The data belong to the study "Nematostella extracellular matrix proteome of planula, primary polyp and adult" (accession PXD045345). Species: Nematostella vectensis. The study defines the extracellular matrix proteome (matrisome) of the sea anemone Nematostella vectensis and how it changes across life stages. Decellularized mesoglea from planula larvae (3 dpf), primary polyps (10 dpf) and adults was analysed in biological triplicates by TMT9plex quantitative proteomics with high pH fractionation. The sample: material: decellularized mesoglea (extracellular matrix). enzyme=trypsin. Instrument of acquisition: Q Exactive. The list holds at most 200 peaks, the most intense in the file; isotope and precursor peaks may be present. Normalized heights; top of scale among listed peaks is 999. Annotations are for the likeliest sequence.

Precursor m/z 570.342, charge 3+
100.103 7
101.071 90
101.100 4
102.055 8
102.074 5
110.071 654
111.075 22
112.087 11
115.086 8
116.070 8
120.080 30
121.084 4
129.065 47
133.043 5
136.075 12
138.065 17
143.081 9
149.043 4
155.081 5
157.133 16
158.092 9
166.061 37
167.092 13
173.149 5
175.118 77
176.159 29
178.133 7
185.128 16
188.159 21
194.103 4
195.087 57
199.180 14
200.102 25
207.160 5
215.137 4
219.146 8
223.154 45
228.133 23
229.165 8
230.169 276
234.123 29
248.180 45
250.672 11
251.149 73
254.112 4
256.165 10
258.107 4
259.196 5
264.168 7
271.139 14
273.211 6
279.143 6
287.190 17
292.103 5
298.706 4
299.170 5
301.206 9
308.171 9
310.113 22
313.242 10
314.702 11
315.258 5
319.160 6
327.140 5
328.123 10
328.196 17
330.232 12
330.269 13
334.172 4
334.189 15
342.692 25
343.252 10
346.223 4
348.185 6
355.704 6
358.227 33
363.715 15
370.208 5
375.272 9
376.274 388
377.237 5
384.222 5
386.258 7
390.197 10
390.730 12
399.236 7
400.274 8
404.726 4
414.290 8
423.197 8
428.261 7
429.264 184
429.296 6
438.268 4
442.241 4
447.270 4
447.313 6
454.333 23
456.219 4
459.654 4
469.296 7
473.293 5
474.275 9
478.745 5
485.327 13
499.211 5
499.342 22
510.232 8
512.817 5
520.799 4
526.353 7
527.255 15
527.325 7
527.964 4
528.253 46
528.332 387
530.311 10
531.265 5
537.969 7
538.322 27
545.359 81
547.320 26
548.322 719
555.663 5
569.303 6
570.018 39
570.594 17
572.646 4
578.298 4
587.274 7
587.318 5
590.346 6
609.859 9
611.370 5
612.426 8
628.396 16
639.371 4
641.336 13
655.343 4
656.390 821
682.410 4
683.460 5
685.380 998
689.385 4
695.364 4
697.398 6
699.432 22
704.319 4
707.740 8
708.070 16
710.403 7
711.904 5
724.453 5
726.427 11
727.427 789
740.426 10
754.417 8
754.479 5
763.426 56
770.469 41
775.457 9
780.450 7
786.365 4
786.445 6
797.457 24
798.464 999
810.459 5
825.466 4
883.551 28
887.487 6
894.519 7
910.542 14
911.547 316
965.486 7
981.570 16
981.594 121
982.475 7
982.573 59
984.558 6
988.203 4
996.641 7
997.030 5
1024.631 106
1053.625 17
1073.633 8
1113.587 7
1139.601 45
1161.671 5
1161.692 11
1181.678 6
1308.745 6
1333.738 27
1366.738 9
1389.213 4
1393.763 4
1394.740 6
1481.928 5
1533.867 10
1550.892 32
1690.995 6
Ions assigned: {"376.274": "y1", "548.322": "y3", "685.380": "y4", "1053.625": "y8", "1181.678": "y9", "287.190": "b1", "358.227": "b2", "429.264": "b3", "528.332": "b4", "656.390": "b5", "727.427": "b6", "798.464": "b7", "911.547": "b8", "1024.631": "b9", "1161.692": "b10", "609.859": "b11^2", "1333.738": "b12", "473.293": "y2-H2O", "474.275": "y2-NH3", "530.311": "y3-H2O", "334.189": "y4-H2O^2", "390.730": "y5-H2O^2", "447.270": "y6-H2O^2", "710.403": "b6-NH3", "780.450": "b7-H2O", "894.519": "b8-NH3", "259.196": "a1", "330.232": "a2", "628.396": "a5", "699.432": "a6", "770.469": "a7", "883.551": "a8", "996.641": "a9", "115.086": "internal AA-CO", "143.081": "internal AA", "157.133": "internal AI-CO", "167.092": "internal HG-CO", "185.128": "internal AI", "195.087": "internal HG", "200.102": "internal QA", "223.154": "internal LH-CO", "228.133": "internal VQ", "251.149": "internal LH", "256.165": "internal AAI", "271.139": "internal QAA", "299.170": "internal AVQ", "308.171": "internal LHG", "310.113": "internal HGD", "370.208": "internal AAVQ", "384.222": "internal QAAI", "423.197": "internal LHGD", "101.071": "imm. Q", "110.071": "imm. H", "230.169": "tag ion", "102.074": "imm. Q M+1", "111.075": "imm. H M+1"}
Candidates, best first:
- (tmt)-GAAVQAAILHGDK(tmt) [99%]
PTMs: a TMT 6/10/11-plex tag on the N-terminus and a TMT 6/10/11-plex tag on K13 | Calculated monoisotopic mass: 1708.0037 Da | Matched intensity: 81% | Bond coverage: 12 of 12 | Precursor neutral mass: 1708.004 Da | Stretches of unproven order: none